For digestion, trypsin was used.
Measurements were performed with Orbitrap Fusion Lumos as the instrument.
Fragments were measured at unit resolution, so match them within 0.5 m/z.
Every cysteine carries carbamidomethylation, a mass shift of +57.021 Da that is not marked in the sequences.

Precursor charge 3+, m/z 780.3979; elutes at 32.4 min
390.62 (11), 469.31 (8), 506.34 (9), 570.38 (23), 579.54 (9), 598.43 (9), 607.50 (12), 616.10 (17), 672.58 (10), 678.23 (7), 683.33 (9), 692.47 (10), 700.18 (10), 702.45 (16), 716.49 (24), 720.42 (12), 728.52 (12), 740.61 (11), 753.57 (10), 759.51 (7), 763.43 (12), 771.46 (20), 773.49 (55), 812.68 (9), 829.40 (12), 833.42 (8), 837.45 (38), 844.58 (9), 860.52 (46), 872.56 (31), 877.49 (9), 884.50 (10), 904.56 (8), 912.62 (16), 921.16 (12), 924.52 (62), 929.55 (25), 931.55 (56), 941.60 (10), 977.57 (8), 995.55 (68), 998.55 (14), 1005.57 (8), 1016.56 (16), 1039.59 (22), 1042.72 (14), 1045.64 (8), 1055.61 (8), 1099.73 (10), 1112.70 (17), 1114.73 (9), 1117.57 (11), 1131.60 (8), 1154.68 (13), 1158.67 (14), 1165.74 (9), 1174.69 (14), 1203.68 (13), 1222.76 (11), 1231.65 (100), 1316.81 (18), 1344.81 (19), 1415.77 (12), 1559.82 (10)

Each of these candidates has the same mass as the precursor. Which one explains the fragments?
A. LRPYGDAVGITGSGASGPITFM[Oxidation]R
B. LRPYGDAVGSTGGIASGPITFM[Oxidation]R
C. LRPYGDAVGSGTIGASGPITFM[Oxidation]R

Candidate B, LRPYGDAVGSTGGIASGPITFM[Oxidation]R. In terms of matched b and y ions, the counts are 18 for A, 23 for B and 19 for C.

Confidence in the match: 99%
Labelled peaks: y3+ (469.31); y4+ (570.38); b13-H2O++ (607.50); y5+ (683.33); b6+ (702.45); y6-NH3+ (763.43); b17-H2O++ (771.46); b7+ (773.49); b18++ (829.40); y7+ (837.45); a8+ (844.58); b8+ (872.56); b9-NH3+ (912.62); y8+ (924.52); b9+ (929.55); y9-H2O+ (977.57); y9+ (995.55); b10-H2O+ (998.55); b10+ (1016.56); b11+ (1117.57); y11+ (1165.74); b12+ (1174.69); y12+ (1222.76); b13+ (1231.65); b14+ (1344.81); b15+ (1415.77); b17+ (1559.82)